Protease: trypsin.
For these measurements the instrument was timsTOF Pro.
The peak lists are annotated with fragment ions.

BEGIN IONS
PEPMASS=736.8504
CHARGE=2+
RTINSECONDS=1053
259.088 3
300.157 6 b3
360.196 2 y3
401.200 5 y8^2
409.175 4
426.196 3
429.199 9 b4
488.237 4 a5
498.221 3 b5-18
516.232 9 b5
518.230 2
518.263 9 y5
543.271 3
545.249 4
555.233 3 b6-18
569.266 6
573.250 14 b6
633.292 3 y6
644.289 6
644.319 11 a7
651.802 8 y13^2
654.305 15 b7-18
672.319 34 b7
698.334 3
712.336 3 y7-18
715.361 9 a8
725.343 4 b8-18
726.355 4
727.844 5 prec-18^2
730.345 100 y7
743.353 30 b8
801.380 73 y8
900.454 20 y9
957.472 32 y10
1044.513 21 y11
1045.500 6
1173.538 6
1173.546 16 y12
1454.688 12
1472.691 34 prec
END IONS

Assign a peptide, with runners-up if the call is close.
GLEESGVAPDSAANR (0.99)

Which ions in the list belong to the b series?
b3, b4, b5, b6, b7 and b8.